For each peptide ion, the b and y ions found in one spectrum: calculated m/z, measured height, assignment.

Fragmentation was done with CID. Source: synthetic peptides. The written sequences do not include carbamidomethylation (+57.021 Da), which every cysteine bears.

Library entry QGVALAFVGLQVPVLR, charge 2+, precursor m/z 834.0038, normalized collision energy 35
```text
(285.156 1%) [b3]
(288.203 1%) [y2]
(356.193 3%) [b4]
(387.271 1%) [y3]
(441.282 4%) [y8(2+)]
(469.277 3%) [b5]
(484.324 22%) [y4]
(540.314 7%) [b6]
(564.350 5%) [y10(2+)]
(583.393 14%) [y5]
(656.411 2%) [y12(2+)]
(687.382 5%) [b7]
(691.930 45%) [y13(2+)]
(711.451 11%) [y6]
(741.464 6%) [y14(2+)]
(786.451 12%) [b8]
(824.535 100%) [y7]
(843.472 2%) [b9]
(881.557 24%) [y8]
(956.556 9%) [b10]
(980.625 5%) [y9]
(1084.615 10%) [b11]
(1127.693 12%) [y10]
(1183.683 15%) [b12]
(1198.731 10%) [y11]
(1280.736 1%) [b13]
(1311.815 3%) [y12]
(1379.805 1%) [b14]
(1382.852 13%) [y13]
(1492.889 4%) [b15]
```

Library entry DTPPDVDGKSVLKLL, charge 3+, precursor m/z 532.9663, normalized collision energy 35
```text
(187.144 2%) [y3(2+)]
(217.082 6%) [b2]
(243.686 1%) [y4(2+)]
(245.186 1%) [y2]
(293.220 1%) [y5(2+)]
(314.135 1%) [b3]
(336.736 1%) [y6(2+)]
(373.281 1%) [y3]
(411.187 1%) [b4]
(429.295 7%) [y8(2+)]
(463.217 1%) [b9(2+)]
(486.365 4%) [y4]
(486.808 4%) [y9(2+)]
(506.733 5%) [b10(2+)]
(536.342 3%) [y10(2+)]
(556.267 1%) [b11(2+)]
(585.433 2%) [y5]
(593.856 2%) [y11(2+)]
(612.809 2%) [b12(2+)]
(625.283 2%) [b6]
(642.382 31%) [y12(2+)]
(672.465 2%) [y6]
(676.856 3%) [b13(2+)]
(690.909 100%) [y13(2+)]
(733.398 11%) [b14(2+)]
(740.310 2%) [b7]
(741.432 1%) [y14(2+)]
(797.331 1%) [b8]
(800.560 1%) [y7]
(857.582 1%) [y8]
(925.426 1%) [b9]
(972.609 1%) [y9]
(1012.458 1%) [b10]
(1071.677 1%) [y10]
(1111.527 1%) [b11]
(1186.704 1%) [y11]
(1224.611 1%) [b12]
```

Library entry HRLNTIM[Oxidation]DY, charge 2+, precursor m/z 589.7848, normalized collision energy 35
```text
(182.081 2%) [y1]
(261.151 2%) [b4(2+)]
(294.167 8%) [b2]
(297.108 5%) [y2]
(311.675 2%) [b5(2+)]
(368.217 8%) [b6(2+)]
(407.251 2%) [b3]
(441.734 52%) [b7(2+)]
(444.144 22%) [y3]
(499.248 100%) [b8(2+)]
(521.255 11%) [y8(2+)]
(521.294 11%) [b4]
(557.228 6%) [y4]
(622.342 6%) [b5]
(658.275 3%) [y5]
(735.426 37%) [b6]
(772.318 1%) [y6]
(882.461 9%) [b7]
(885.402 5%) [y7]
(997.488 2%) [b8]
(1041.503 2%) [y8]
```

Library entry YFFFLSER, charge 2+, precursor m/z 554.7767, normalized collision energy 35
```text
(175.119 2%) [y1]
(304.162 2%) [y2]
(311.139 36%) [b2]
(326.177 1%) [y5(2+)]
(391.194 15%) [y3]
(399.711 3%) [y6(2+)]
(458.207 17%) [b3]
(504.278 21%) [y4]
(605.276 6%) [b4]
(651.346 32%) [y5]
(718.360 9%) [b5]
(798.414 100%) [y6]
(805.392 2%) [b6]
(934.435 2%) [b7]
(945.483 4%) [y7]
```

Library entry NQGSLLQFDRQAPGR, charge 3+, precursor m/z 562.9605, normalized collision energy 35
```text
(165.100 1%) [y3(2+)]
(175.119 1%) [y1]
(232.140 1%) [y2]
(243.109 67%) [b2]
(300.130 7%) [b3]
(329.193 20%) [y3]
(342.699 13%) [y6(2+)]
(387.162 5%) [b4]
(400.212 18%) [y7(2+)]
(400.230 18%) [y4]
(473.746 39%) [y8(2+)]
(500.246 3%) [b5]
(528.289 14%) [y5]
(537.776 100%) [y9(2+)]
(580.296 5%) [b10(2+)]
(594.318 76%) [y10(2+)]
(613.330 4%) [b6]
(644.326 3%) [b11(2+)]
(650.860 36%) [y11(2+)]
(679.844 7%) [b12(2+)]
(684.390 4%) [y6]
(694.376 41%) [y12(2+)]
(728.371 2%) [b13(2+)]
(741.389 2%) [b7]
(786.916 7%) [y14(2+)]
(799.417 1%) [y7]
(888.457 1%) [b8]
(946.485 1%) [y8]
(1003.484 2%) [b9]
(1074.544 1%) [y9]
(1159.585 1%) [b10]
(1187.628 1%) [y10]
(1300.712 1%) [y11]
(1358.681 1%) [b12]
```

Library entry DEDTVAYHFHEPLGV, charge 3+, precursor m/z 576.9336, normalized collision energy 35
```text
(175.108 2%) [y2]
(245.077 16%) [b2]
(288.192 1%) [y3]
(326.177 1%) [y6(2+)]
(360.104 4%) [b3]
(385.245 4%) [y4]
(461.151 4%) [b4]
(466.193 1%) [b8(2+)]
(468.240 1%) [y8(2+)]
(514.287 2%) [y5]
(549.772 3%) [y9(2+)]
(560.220 3%) [b5]
(585.291 10%) [y10(2+)]
(608.257 1%) [b10(2+)]
(631.257 1%) [b6]
(634.825 16%) [y11(2+)]
(651.346 1%) [y6]
(672.778 4%) [b11(2+)]
(685.349 29%) [y12(2+)]
(721.305 1%) [b12(2+)]
(742.862 100%) [y13(2+)]
(777.847 31%) [b13(2+)]
(794.320 1%) [b7]
(798.414 4%) [y7]
(806.357 27%) [b14(2+)]
(807.383 7%) [y14(2+)]
(931.379 1%) [b8]
(935.473 1%) [y8]
(1078.448 1%) [b9]
(1098.537 1%) [y9]
(1169.574 1%) [y10]
(1215.506 1%) [b10]
(1344.549 1%) [b11]
```

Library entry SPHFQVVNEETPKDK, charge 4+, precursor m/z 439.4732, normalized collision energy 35
```text
(147.113 1%) [y1]
(185.092 1%) [b2]
(235.113 1%) [b4(2+)]
(244.147 8%) [y4(2+)]
(262.140 1%) [y2]
(282.812 1%) [y7(3+)]
(294.671 2%) [y5(2+)]
(299.143 8%) [b5(2+)]
(320.826 4%) [y8(3+)]
(322.151 2%) [b3]
(348.677 20%) [b6(2+)]
(353.849 18%) [y9(3+)]
(359.193 3%) [y6(2+)]
(386.872 3%) [y10(3+)]
(390.235 2%) [y3]
(398.211 23%) [b7(2+)]
(423.714 7%) [y7(2+)]
(429.558 1%) [y11(3+)]
(455.233 1%) [b8(2+)]
(469.219 1%) [b4]
(478.581 3%) [y12(3+)]
(480.735 100%) [y8(2+)]
(487.287 6%) [y4]
(498.584 1%) [b13(3+)]
(519.754 1%) [b9(2+)]
(524.267 4%) [y13(3+)]
(530.269 75%) [y9(2+)]
(536.927 2%) [b14(3+)]
(556.618 11%) [y14(3+)]
(579.804 24%) [y10(2+)]
(584.275 2%) [b10(2+)]
(588.335 3%) [y5]
(597.278 11%) [b5]
(634.799 1%) [b11(2+)]
(643.833 1%) [y11(2+)]
(683.325 1%) [b12(2+)]
(696.346 26%) [b6]
(717.367 4%) [y12(2+)]
(717.378 4%) [y6]
(747.373 1%) [b13(2+)]
(795.415 2%) [b7]
(846.420 1%) [y7]
(909.458 1%) [b8]
(960.463 1%) [y8]
(1038.500 1%) [b9]
```

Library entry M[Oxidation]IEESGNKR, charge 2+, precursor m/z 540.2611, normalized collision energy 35
```text
(175.119 7%) [y1]
(261.127 14%) [b2]
(303.214 4%) [y2]
(390.169 14%) [b3]
(410.201 10%) [y7(2+)]
(417.257 7%) [y3]
(453.205 6%) [b8(2+)]
(474.278 22%) [y4]
(519.212 100%) [b4]
(561.310 50%) [y5]
(663.265 8%) [b6]
(690.353 27%) [y6]
(777.308 5%) [b7]
(819.396 48%) [y7]
(905.403 8%) [b8]
(932.480 6%) [y8]
```

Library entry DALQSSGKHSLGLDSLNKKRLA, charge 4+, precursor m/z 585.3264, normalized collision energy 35
```text
(180.124 1%) [y3(2+)]
(187.071 7%) [b2]
(203.139 2%) [y2]
(244.171 2%) [y4(2+)]
(281.524 1%) [y7(3+)]
(300.155 8%) [b3]
(308.219 2%) [y5(2+)]
(310.535 1%) [y8(3+)]
(348.877 1%) [y9(3+)]
(359.240 4%) [y3]
(365.240 4%) [y6(2+)]
(375.528 1%) [b11(3+)]
(386.572 2%) [y10(3+)]
(394.201 1%) [b8(2+)]
(394.535 1%) [b12(3+)]
(405.579 1%) [y11(3+)]
(421.782 2%) [y7(2+)]
(428.214 6%) [b4]
(432.230 1%) [b13(3+)]
(443.273 2%) [y12(3+)]
(462.730 5%) [b9(2+)]
(465.298 28%) [y8(2+)]
(470.572 6%) [b14(3+)]
(472.284 6%) [y13(3+)]
(487.335 12%) [y4]
(499.583 5%) [b15(3+)]
(506.246 25%) [b10(2+)]
(515.246 8%) [b5]
(522.812 7%) [y9(2+)]
(537.278 4%) [b16(3+)]
(560.669 9%) [y15(3+)]
(562.788 30%) [b11(2+)]
(575.292 4%) [b17(3+)]
(579.354 1%) [y10(2+)]
(579.676 1%) [y16(3+)]
(591.299 2%) [b12(2+)]
(602.278 4%) [b6]
(607.864 35%) [y11(2+)]
(608.687 20%) [y17(3+)]
(615.430 8%) [y5]
(647.841 8%) [b13(2+)]
(659.299 6%) [b7]
(660.688 6%) [b19(3+)]
(664.406 17%) [y12(2+)]
(680.383 44%) [y19(3+)]
(705.355 23%) [b14(2+)]
(707.922 26%) [y13(2+)]
(712.722 100%) [b20(3+)]
(718.078 22%) [y20(3+)]
(729.473 9%) [y6]
(748.871 5%) [b15(2+)]
(750.417 45%) [b21(3+)]
(776.452 28%) [y14(2+)]
(787.394 3%) [b8]
(805.413 5%) [b16(2+)]
(840.499 2%) [y15(2+)]
(842.557 3%) [y7]
(862.434 2%) [b17(2+)]
(869.010 3%) [y16(2+)]
(912.526 3%) [y17(2+)]
(924.453 1%) [b9]
(926.482 1%) [b18(2+)]
(929.589 3%) [y8]
(956.042 3%) [y18(2+)]
(990.529 1%) [b19(2+)]
(1011.485 1%) [b10]
(1044.616 1%) [y9]
(1076.614 1%) [y20(2+)]
(1112.132 1%) [y21(2+)]
(1125.122 1%) [b21(2+)]
(1157.700 1%) [y10]
(1214.722 1%) [y11]
(1294.675 1%) [b13]
(1327.806 1%) [y12]
(1409.702 1%) [b14]
(1414.838 1%) [y13]
```

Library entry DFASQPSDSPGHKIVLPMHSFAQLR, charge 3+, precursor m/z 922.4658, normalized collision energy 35
```text
(263.103 1%) [b2]
(288.203 1%) [y2]
(334.140 4%) [b3]
(361.203 1%) [y6(2+)]
(416.262 1%) [y3]
(421.172 3%) [b4]
(429.733 1%) [y7(2+)]
(487.299 1%) [y4]
(495.253 1%) [y8(2+)]
(543.779 3%) [y9(2+)]
(549.230 3%) [b5]
(600.321 3%) [y10(2+)]
(634.367 2%) [y5]
(646.283 1%) [b6]
(649.856 1%) [y11(2+)]
(706.398 1%) [y12(2+)]
(721.399 3%) [y6]
(733.315 1%) [b7]
(734.347 3%) [b14(2+)]
(770.445 3%) [y13(2+)]
(783.881 3%) [b15(2+)]
(838.974 1%) [y14(2+)]
(840.423 2%) [b16(2+)]
(848.342 2%) [b8]
(858.458 3%) [y7]
(867.485 1%) [y15(2+)]
(888.949 1%) [b17(2+)]
(916.012 1%) [y16(2+)]
(935.374 1%) [b9]
(954.470 1%) [b18(2+)]
(959.528 16%) [y17(2+)]
(989.499 1%) [y8]
(1022.999 2%) [b19(2+)]
(1032.427 1%) [b10]
(1060.557 1%) [y19(2+)]
(1066.515 1%) [b20(2+)]
(1086.551 15%) [y9]
(1089.448 2%) [b11]
(1109.083 100%) [y20(2+)]
(1140.049 1%) [b21(2+)]
(1173.113 1%) [y21(2+)]
(1175.568 1%) [b22(2+)]
(1199.635 4%) [y10]
(1226.507 1%) [b12]
(1239.597 1%) [b23(2+)]
(1252.147 1%) [y23(2+)]
(1296.139 1%) [b24(2+)]
(1298.704 2%) [y11]
(1325.682 1%) [y24(2+)]
(1354.602 1%) [b13]
(1411.788 1%) [y12]
(1467.686 1%) [b14]
(1539.883 1%) [y13]
(1566.755 1%) [b15]
(1676.942 1%) [y14]
(1679.839 1%) [b16]
(1733.963 1%) [y15]
(1907.932 1%) [b18]
```

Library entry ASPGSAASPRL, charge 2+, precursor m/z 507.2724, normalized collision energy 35
```text
(159.076 1%) [b2]
(256.129 1%) [b3]
(272.166 1%) [y5(2+)]
(288.203 1%) [y2]
(313.151 1%) [b4]
(351.201 1%) [y7(2+)]
(385.256 2%) [y3]
(400.183 1%) [b5]
(428.238 100%) [y9(2+)]
(441.725 1%) [b10(2+)]
(471.220 3%) [b6]
(472.288 5%) [y4]
(542.257 2%) [b7]
(543.325 5%) [y5]
(614.362 2%) [y6]
(629.289 1%) [b8]
(701.394 1%) [y7]
(726.342 1%) [b9]
(758.416 1%) [y8]
(855.468 2%) [y9]
(882.443 1%) [b10]
(942.500 1%) [y10]
```

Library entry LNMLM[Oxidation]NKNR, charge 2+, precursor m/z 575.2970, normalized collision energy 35
```text
(175.119 15%) [y1]
(228.134 44%) [b2]
(266.154 3%) [y4(2+)]
(289.162 28%) [y2]
(339.671 5%) [y5(2+)]
(359.175 25%) [b3]
(396.213 11%) [y6(2+)]
(417.257 18%) [y3]
(431.220 4%) [b7(2+)]
(461.733 100%) [y7(2+)]
(472.259 17%) [b4]
(518.755 96%) [y8(2+)]
(531.300 52%) [y4]
(678.335 37%) [y5]
(733.337 8%) [b6]
(791.419 38%) [y6]
(861.432 13%) [b7]
(922.460 26%) [y7]
(975.475 16%) [b8]
```

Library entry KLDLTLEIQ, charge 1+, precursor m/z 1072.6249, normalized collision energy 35
```text
(357.213 1%) [b3]
(389.203 1%) [y3]
(470.297 2%) [b4]
(502.287 1%) [y4]
(571.345 4%) [b5]
(603.335 1%) [y5]
(684.429 14%) [b6]
(716.419 2%) [y6]
(813.472 38%) [b7]
(831.446 1%) [y7]
(926.556 100%) [b8]
(944.530 2%) [y8]
```